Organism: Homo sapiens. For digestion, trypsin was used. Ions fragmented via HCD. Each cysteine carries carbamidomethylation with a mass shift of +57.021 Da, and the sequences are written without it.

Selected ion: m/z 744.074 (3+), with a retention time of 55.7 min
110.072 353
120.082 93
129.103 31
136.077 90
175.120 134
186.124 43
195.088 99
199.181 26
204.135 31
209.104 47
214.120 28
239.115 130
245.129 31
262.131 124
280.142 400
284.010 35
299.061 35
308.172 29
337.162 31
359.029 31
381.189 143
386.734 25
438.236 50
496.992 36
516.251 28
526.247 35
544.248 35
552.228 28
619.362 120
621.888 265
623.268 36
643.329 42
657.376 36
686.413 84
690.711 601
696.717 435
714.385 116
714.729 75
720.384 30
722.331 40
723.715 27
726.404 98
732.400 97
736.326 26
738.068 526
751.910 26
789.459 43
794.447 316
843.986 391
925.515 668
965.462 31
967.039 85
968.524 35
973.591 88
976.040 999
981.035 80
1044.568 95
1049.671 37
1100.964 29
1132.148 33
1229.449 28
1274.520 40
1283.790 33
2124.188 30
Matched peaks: immonium H 110.072 | immonium F 120.082 | immonium Y 136.077 | y(1) 175.120 | int(AH) 209.104 | int(HT) 239.115 | y(2)-NH3 245.129 | b(3)-H2O 262.131 | b(3) 280.142 | b(4) 381.189 | b(5)-H2O 526.247 | b(5) 544.248 | y(5) 619.362 | y(11)++ 621.888 | b(6) 643.329 | y(12)++ 686.413 | y(18)+++ 696.717 | precursor-H2O+++ 738.068 | y(7) 789.459 | y(14)++ 794.447 | y(15)++ 843.986 | y(16)++ 925.515 | y(17)-H2O++ 967.039 | y(9) 973.591 | y(17)++ 976.040 | y(18)++ 1044.568
Rank 1: AAHTYVSEELRALGIPFLSR
ID confidence: near certain, 99%
Other contenders: -
Modified residues: none | Monoisotopic mass: 2229.1906 Da | Explained intensity: 73% | From protein: 1-aminocyclopropane-1-carboxylate synthase-like protein 1 (ACCS, Q96QU6) | Organism: Homo sapiens | Neutral mass: 2229.200 Da | Order not fixed by the main ion series: S7-E8, L10-R11, A12-L13, G14-I15, P16-S19